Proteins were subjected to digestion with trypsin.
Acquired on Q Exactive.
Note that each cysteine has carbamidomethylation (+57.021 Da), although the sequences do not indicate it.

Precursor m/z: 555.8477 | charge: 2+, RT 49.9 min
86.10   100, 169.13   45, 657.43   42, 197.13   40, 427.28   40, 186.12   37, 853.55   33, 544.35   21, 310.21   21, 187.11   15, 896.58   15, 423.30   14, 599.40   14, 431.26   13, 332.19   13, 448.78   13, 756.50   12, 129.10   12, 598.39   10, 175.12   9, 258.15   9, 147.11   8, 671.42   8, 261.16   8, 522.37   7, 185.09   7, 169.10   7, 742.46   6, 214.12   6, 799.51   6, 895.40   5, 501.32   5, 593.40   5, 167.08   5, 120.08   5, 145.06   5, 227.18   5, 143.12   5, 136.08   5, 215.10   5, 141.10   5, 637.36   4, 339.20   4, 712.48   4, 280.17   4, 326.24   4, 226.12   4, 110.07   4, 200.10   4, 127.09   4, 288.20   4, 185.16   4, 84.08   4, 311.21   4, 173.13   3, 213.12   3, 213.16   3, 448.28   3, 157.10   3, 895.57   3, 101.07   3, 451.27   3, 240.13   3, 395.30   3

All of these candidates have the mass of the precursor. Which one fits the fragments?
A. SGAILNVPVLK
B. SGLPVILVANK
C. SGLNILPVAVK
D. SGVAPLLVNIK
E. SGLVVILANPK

Candidate B. The b and y ion matches total 2 for A, 11 for B, 5 for C, 2 for D and 5 for E.

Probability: 0.99
Marked peaks: y1 at 147.11 | y2 at 261.16 | y3 at 332.19 | y4 at 431.26 | y5 at 544.35 | y6 at 657.43 | y7 at 756.50 | y8 at 853.55 | y8²⁺ at 427.28 | b2 at 145.06 | b3 at 258.15 | y1-H2O at 129.10 | b3-H2O at 240.13 | PV-CO internal at 169.13 | VI-CO internal at 185.16 | PV internal at 197.13 | VI internal at 213.16 | IL internal at 227.18 | LPV internal at 310.21 | VIL internal at 326.24 | LPVI internal at 423.30 | PVILV internal at 522.37 | PVILVA internal at 593.40 | immonium K-NH3 at 84.08 | immonium L/I at 86.10